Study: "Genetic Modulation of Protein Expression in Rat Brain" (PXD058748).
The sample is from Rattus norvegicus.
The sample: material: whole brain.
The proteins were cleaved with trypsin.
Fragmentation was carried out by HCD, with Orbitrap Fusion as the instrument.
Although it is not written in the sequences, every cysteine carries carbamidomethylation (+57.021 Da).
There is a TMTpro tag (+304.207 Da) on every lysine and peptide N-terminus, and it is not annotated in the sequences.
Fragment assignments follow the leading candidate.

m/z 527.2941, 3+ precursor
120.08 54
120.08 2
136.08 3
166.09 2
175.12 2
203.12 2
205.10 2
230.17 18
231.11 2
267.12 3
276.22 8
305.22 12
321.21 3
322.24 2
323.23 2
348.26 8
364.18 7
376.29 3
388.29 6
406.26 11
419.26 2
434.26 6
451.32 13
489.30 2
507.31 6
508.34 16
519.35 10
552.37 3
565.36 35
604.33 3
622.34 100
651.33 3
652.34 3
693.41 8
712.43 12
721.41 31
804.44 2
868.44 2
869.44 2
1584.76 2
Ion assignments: imm. F (120.08); int. FG (205.10); tag ion (305.22); b1 (406.26); y1 (451.32); b2-H2O (489.30); b2 (507.31); y2 (508.34); y3 (565.36); b3-H2O (604.33); b3 (622.34); a4 (693.41); y4 (712.43); b4 (721.41); b5-CH4SO (804.44); b5 (868.44); b5 13C (869.44)
Call: TTDVM[Oxidation]FGGK (very high, 99%)
Formula: C57[13C]14H116N12[15N]4O21S
Intensity explained: 75%
Bond coverage: 8 of 8
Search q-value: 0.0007
Protein: S-adenosylhomocysteine hydrolase-like protein 1 (Ahcyl1, B5DFN2)
Protein positions: 257-265
Precursor neutral mass: 1578.860 Da